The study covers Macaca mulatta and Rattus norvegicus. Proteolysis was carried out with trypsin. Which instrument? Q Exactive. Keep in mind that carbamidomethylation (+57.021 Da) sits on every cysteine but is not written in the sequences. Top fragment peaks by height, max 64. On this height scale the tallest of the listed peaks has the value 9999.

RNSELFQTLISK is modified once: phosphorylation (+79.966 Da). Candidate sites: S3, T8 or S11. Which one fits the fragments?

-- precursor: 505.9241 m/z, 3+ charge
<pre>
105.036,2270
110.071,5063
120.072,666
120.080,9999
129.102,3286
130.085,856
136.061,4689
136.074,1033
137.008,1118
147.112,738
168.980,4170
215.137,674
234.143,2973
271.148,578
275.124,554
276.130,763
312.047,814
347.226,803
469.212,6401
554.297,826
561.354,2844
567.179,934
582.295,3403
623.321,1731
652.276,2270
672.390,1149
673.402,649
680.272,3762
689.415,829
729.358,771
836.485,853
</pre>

Ion evidence (y5 at 561.354, b4 at 567.179 and b5 at 680.272) fits S3, not T8. y2 at 234.143, y5 at 561.354 and b5 at 680.272: consistent with S3, not with S11. The site is S3, and the peptide is written RNS(+79.97)ELFQTLISK.

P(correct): 99%
Interpreted peaks: immonium F = 120.080; y1-H2O = 129.102; y1-NH3 = 130.085; y1 = 147.112; internal TL = 215.137; y2 = 234.143; b2 = 271.148; internal FQ = 276.130; y3 = 347.226; b4-H3PO4 = 469.212; y5 = 561.354; b4 = 567.179; b5-H3PO4 = 582.295; a5 = 652.276; y6-NH3 = 672.390; b5 = 680.272; y6 = 689.415; b6-H3PO4 = 729.358; y7 = 836.485